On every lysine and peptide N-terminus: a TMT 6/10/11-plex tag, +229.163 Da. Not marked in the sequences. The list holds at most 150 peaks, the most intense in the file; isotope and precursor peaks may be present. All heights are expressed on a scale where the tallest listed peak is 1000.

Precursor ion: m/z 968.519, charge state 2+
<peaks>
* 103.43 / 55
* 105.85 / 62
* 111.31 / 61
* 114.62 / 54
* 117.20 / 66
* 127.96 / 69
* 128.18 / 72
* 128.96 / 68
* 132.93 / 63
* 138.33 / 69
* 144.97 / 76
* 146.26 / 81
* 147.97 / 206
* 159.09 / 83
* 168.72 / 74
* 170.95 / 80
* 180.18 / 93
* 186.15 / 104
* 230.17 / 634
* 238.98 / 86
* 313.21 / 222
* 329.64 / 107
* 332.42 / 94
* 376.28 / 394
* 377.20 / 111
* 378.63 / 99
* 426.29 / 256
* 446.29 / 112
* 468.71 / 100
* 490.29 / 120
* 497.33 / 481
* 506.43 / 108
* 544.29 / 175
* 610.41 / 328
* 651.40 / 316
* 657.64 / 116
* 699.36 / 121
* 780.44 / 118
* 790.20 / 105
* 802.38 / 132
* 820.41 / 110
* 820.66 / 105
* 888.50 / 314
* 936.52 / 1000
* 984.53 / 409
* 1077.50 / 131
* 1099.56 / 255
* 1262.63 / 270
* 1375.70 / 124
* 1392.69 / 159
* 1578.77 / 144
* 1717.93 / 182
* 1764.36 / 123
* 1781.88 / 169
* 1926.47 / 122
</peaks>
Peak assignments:
230.17,whole tag
376.28,y1
377.20,b1
426.29,b2-CH4SO
490.29,b2
497.33,b3-CH4SO
610.41,b4-CH4SO
651.40,y4
780.44,y5
888.50,b6-CH4SO
936.52,parent-CH4SO 2+
984.53,y7
1099.56,y8
1262.63,y9
1375.70,y10
Likeliest peptide: M[+15.9949]LAIYDGFEGFAK, 99%
Mods: oxidation on M1; Bond coverage: 9 of 12; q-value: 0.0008

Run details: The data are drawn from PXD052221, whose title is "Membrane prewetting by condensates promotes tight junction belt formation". Sample from Canis lupus familiaris. Sample details: strain: MDCK-II. Protein digestion was performed with trypsin. Spectra from Orbitrap Fusion Lumos.